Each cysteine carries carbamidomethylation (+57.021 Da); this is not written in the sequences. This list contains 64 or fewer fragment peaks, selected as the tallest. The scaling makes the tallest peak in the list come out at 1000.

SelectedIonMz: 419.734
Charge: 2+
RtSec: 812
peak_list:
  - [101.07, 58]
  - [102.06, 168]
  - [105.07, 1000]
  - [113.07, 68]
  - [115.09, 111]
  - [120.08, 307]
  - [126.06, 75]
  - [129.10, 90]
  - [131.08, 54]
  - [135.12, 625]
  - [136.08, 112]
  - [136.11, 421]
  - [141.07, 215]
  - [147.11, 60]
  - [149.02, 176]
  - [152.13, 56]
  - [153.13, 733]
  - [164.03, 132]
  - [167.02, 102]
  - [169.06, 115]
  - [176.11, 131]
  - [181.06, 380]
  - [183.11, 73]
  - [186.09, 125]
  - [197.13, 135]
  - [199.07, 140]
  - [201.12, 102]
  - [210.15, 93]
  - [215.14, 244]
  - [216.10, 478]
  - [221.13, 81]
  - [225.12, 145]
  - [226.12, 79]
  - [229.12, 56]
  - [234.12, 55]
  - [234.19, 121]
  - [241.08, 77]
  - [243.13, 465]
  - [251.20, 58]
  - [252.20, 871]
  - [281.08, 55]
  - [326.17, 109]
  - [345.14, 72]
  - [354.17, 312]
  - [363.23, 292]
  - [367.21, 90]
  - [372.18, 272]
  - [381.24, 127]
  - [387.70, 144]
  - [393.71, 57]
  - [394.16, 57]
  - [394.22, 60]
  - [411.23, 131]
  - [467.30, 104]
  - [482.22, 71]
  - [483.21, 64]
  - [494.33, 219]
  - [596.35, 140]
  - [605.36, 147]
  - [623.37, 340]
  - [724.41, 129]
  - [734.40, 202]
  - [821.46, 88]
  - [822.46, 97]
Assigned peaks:
y1	153.13
y2	252.20
y3	381.24
y4	494.33
y5	623.37
b2	216.10
b3	345.14
y1-H2O	135.12
y1-NH3	136.11
y2-H2O	234.19
y3-H2O	363.23
y5-H2O	605.36
y6-NH3	734.40
y6-H2O++	367.21
b2-NH3	199.07
internal ELE-H2O	354.17
internal ELE	372.18
imm(Q)	101.07
imm(E)	102.06
Putative peptide: SQELEVK[Label:13C(6)]
Confidence: confident
Modifications: a heavy SILAC label on K7 | Elemental formula: C29[13C]6H61N9O14 | Monoisotopic mass: 837.4539 Da | Matched intensity: 48% | Bond coverage: 5 of 6 | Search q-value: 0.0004 | Protein match: Cytoplasmic dynein 1 heavy chain 1 (Dync1h1, Q9JHU4) | Location: 3224-3230 | Species: Mus musculus | Measured neutral mass: 837.453 Da | Stretches of unproven order: S1-Q2

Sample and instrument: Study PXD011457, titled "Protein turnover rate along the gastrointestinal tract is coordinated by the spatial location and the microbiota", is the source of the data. The biological source of the sample is Mus musculus. Experimental condition: treatment: germ-free. Protease: trypsin. Fragmentation method: HCD.